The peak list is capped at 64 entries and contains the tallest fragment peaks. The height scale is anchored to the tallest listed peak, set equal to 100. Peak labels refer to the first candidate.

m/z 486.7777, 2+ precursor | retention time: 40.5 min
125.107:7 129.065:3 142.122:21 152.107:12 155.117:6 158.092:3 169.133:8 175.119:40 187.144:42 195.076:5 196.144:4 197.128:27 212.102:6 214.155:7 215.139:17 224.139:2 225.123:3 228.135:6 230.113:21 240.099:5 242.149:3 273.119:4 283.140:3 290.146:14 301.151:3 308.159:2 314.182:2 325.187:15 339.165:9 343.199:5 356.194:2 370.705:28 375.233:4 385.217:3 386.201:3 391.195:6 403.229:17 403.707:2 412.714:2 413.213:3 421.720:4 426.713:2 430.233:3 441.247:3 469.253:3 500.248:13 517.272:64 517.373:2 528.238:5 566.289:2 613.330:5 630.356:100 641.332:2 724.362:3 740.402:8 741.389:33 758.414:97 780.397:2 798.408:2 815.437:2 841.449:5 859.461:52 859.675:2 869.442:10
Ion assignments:
  158.09 y1-NH3
  175.12 y1
  187.14 a2
  197.13 b2-H2O
  212.10 internal TQ-H2O
  214.16 internal QL-CO
  215.14 b2
  228.14 internal LN
  230.11 internal TQ
  242.15 internal QL
  273.12 y2-NH3
  290.15 y2
  325.19 b3-H2O
  343.20 b3
  356.19 internal QLN
  370.71 y6-H2O 2+
  385.22 y3-H2O
  386.20 y3-NH3
  403.23 y3
  421.72 y7-NH3 2+
  430.23 y7 2+
  500.25 y4-NH3
  517.27 y4
  613.33 y5-NH3
  630.36 y5
  740.40 y6-H2O
  741.39 y6-NH3
  758.41 y6
  841.45 y7-H2O
  859.46 y7
Proposed peptide: LTQLNLDR
Confidence: 99%
Modified residues: none | Chemical formula: C41H73N13O14 | Theoretical neutral mass: 971.5400 Da | Precursor mass error: +0.9 ppm | Explained intensity: 81% | Bonds covered: 7 of 7 | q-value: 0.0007 | Neutral mass: 971.541 Da

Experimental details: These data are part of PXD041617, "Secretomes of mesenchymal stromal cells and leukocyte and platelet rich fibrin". The sample material stems from Homo sapiens. Sample conditions: material: L-PRF conditioned medium; extract: conditioned medium, 3 kDa ultrafiltration. Enzyme: trypsin. Instrument used: LTQ Orbitrap Elite. Fragmentation used: HCD.